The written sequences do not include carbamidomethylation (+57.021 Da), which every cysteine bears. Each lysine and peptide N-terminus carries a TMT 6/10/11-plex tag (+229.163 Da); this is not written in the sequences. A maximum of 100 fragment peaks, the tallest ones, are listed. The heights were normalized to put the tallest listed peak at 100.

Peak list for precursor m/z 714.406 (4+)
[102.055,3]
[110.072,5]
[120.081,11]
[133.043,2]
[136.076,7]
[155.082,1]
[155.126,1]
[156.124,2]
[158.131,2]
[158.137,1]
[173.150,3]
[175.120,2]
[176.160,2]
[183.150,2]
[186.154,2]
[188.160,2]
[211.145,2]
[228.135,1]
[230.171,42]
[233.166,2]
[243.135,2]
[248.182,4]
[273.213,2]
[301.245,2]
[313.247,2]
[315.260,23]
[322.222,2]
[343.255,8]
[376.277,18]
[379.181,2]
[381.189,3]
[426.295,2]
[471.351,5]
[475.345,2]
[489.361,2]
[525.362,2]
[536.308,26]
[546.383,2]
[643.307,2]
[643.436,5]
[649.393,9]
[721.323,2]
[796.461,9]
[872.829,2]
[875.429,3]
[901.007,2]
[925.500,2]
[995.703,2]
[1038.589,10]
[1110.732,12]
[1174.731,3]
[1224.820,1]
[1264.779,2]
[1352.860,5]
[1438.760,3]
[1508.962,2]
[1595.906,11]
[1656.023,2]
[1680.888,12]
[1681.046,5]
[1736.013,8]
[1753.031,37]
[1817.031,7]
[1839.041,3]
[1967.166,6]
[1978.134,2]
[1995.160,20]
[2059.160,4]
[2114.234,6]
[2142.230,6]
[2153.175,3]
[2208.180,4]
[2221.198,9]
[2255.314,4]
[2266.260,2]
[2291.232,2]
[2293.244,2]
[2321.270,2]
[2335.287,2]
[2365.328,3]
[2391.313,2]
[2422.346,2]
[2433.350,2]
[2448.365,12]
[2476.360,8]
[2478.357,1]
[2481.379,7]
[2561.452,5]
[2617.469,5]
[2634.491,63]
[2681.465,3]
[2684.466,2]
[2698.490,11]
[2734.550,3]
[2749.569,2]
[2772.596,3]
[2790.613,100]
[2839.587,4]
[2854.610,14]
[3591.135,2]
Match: IM[+15.9949]VIKDIEREDIEFICK [secure, 99%]
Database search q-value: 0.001; Protein: T-complex protein 1 subunit delta (CCT4, P50991); Position in protein: 322-338; Protein's organism: Homo sapiens
Matched peaks:
y1 376.277
y2 536.308
y3 649.393
y4 796.461
y5 925.500
y6 1038.589
y9 1438.760
y11 1680.888
y13 2153.175
y14 2266.260
y15 2365.328
b1 343.255
b6 1174.731
b11 1817.031
b13 2059.160
y16-64 2448.365
b2-64 426.295
b3-64 525.362
b5-64 995.703
b6-64 1110.732
b8-64 1352.860
b9-64 1508.962
b11-64 1753.031
b13-64 1995.160
b14-64 2142.230
b15-64 2255.314
a1 315.260
parent 2854.610
Imm-E 102.055
Imm-F 120.081
Imm-C(cam) 133.043
intact tag 230.171

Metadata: Biological source: Homo sapiens. Conditions of this sample: strain: iPSC line with NKX2-1 GFP and SFTPC tdTomato reporters; material: iPSC-derived alveolar epithelial type 2 cells; genotype: doxycycline-inducible KRAS G12D in AAVS1; extract: whole proteome; tmt mix: doxycycline vs vehicle. Digestion protease: trypsin. Which instrument? Q Exactive HF-X. Fragment peaks have been charge-reduced to 1+ wherever their charge could be determined.